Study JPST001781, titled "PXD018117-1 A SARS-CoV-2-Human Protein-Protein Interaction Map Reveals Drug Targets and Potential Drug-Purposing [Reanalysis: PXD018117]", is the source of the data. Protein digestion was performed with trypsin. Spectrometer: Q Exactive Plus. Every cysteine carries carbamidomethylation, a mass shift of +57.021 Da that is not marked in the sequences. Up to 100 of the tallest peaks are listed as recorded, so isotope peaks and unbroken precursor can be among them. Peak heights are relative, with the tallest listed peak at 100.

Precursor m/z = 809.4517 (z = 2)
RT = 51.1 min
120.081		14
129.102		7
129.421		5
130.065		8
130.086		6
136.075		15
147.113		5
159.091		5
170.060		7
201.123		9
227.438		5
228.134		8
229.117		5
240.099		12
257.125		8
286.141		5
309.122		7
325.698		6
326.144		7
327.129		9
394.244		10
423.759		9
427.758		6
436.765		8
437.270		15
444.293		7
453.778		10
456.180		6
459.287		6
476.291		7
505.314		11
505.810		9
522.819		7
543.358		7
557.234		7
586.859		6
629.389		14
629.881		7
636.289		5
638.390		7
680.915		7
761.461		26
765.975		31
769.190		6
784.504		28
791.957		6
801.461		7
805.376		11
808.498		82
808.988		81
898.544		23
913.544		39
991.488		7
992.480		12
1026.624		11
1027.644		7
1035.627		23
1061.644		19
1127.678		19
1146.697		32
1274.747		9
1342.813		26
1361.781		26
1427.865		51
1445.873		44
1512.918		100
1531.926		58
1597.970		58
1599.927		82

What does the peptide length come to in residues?
Length: 15 residues.

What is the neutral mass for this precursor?
The calculation (m/z − 1.00728) × 2 returns 1616.889 Da.

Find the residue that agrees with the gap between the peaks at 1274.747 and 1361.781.
A gap of 87.034 fits serine (S), residue mass 87.032.

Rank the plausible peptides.
QQSFTIEGLAVGVIR [firm]

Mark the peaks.
imm. F	120.081
b2-NH3+	240.099
b2+	257.125
b3-H2O+	326.144
b3-NH3+	327.129
y4+	444.293
y5+	543.358
y8+	784.504
y9+	913.544
y10+	1026.624
y11+	1127.678
y12+	1274.747
y13+	1361.781

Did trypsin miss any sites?
No missed cleavages.